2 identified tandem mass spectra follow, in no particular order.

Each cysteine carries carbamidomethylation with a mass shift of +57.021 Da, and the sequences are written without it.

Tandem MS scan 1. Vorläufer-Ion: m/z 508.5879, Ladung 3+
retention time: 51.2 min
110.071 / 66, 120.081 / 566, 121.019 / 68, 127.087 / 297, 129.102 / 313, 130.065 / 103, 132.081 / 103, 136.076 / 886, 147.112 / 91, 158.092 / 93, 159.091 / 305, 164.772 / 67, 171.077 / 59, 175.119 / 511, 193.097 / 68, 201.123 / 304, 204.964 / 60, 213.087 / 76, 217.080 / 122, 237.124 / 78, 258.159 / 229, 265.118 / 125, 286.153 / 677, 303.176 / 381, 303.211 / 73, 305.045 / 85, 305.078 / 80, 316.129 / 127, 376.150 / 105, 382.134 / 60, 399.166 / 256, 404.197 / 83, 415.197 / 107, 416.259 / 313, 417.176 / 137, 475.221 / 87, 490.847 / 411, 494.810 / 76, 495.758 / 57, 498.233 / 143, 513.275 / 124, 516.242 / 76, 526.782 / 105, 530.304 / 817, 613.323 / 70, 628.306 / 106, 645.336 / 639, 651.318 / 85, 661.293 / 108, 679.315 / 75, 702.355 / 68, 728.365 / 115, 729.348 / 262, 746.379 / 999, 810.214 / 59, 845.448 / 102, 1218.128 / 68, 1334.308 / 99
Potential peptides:
* VWETYVTDNLQR (prob. 99%)
Matched peaks:
175.119  y_1 +R
303.176  y_2 +Q
416.259  y_3 +L
530.304  y_4 +N
645.336  y_5 +D
746.379  y_6 +T
845.448  y_7 +V
286.153  b_2 +VW
415.197  b_3 +E
516.242  b_4 +T
679.315  b_5 +Y
158.092  y_1-NH3
513.275  y_4-NH3
628.306  y_5-NH3
728.365  y_6-H2O
729.348  y_6-NH3
495.758  y_8-H2O 2+
498.233  b_4-H2O
661.293  b_5-H2O
258.159  a_2
651.318  a_5
201.123  internal-VT
217.080  internal-TD
237.124  internal-TY-CO
265.118  internal-TY
316.129  internal-WE
399.166  internal-WET-H2O
417.176  internal-WET
136.076  immonium Y
159.091  immonium W

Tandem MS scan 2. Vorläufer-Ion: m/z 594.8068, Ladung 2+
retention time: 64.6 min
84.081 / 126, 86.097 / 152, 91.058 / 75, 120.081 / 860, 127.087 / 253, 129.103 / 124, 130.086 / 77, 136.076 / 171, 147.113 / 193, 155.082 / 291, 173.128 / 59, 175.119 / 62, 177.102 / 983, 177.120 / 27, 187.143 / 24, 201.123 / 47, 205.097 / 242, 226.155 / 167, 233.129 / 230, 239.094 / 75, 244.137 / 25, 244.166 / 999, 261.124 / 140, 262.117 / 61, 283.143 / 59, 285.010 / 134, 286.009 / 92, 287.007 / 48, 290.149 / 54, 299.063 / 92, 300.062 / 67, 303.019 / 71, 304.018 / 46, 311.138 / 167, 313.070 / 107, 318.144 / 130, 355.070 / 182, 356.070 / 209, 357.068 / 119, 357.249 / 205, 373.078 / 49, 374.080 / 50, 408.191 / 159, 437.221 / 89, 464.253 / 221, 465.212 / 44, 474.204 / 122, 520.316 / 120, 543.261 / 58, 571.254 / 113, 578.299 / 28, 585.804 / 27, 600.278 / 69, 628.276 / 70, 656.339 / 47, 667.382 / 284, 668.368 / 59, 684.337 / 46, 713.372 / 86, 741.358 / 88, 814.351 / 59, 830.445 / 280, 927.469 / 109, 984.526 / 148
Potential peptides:
* GFGPYFYLPK (prob. 99%)
Matched peaks:
147.113  y_1 +K
244.166  y_2 +P
357.249  y_3 +L
520.316  y_4 +Y
667.382  y_5 +F
830.445  y_6 +Y
464.253  y_7 2+ +P
984.526  y_8 +G
205.097  b_2 +GF
262.117  b_3 +G
129.103  y_1-H2O
130.086  y_1-NH3
226.155  y_2-H2O
814.351  b_7-H2O
177.102  a_2
585.804  prec-H2O 2+
127.087  internal-GP-CO
155.082  internal-GP
233.129  internal-PY-CO
261.124  internal-PY
283.143  internal-YF-CO
311.138  internal-YF
318.144  internal-GPY
408.191  internal-PYF
465.212  internal-FGPY
474.204  internal-YFY
571.254  internal-PYFY
684.337  internal-PYFYL
84.081  immonium K-NH3
86.097  immonium L/I
120.081  immonium F
136.076  immonium Y

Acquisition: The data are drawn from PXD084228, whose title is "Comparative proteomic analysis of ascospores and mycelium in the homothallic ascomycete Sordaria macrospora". Sample source (organism): Sordaria macrospora. Recorded for this sample: genotype: wild type; medium: SWG medium. Enzymatic digestion was performed using trypsin. Instrument: Q Exactive HF; fragmentation: HCD.